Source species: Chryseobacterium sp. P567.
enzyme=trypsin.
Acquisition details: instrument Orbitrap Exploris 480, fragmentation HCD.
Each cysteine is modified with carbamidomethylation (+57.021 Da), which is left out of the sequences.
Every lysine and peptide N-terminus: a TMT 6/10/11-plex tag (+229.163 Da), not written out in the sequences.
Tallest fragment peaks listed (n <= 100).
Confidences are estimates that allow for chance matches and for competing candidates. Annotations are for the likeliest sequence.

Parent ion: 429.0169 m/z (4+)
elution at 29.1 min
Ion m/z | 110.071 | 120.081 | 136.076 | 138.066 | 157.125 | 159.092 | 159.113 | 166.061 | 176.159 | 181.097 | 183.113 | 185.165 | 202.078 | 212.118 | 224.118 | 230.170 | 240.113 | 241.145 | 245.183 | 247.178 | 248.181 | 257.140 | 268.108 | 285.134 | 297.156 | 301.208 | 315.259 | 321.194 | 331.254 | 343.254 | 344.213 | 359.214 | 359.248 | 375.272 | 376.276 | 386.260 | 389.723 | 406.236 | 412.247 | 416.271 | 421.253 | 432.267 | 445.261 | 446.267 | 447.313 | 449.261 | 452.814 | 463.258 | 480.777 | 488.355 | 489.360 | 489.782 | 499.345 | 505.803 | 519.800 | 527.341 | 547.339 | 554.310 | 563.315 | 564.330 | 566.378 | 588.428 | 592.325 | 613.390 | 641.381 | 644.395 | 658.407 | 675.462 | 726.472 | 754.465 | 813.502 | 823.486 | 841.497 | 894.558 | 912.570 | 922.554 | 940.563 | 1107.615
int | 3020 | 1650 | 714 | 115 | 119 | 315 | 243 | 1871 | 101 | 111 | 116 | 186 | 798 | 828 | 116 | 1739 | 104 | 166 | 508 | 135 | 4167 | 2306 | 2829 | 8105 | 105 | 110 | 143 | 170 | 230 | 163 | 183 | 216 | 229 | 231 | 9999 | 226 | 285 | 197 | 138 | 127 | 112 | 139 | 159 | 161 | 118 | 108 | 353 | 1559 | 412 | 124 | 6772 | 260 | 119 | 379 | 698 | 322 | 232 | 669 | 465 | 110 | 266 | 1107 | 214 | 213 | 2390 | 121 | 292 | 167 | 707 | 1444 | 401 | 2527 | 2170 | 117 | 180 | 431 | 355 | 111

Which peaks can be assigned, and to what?
* 376.276 = y1 +K
* 489.360 = y2 +L
* 245.183 = y2^2+
* 588.428 = y3 +V
* 675.462 = y4 +S
* 406.236 = b5^2+
* 463.258 = b6^2+ +N
* 519.800 = b7^2+ +L
* 563.315 = b8^2+ +S
* 359.248 = y1-NH3
* 386.260 = y5-NH3^2+
* 1107.615 = b8-H2O
* 554.310 = b8-H2O^2+
* 110.071 = immonium H
* 120.081 = immonium F
* 230.170 = whole tag

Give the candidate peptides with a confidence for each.
FHPTVNLSVLK
Assignment confidence: almost certain, 99%
Not ruled out: nothing close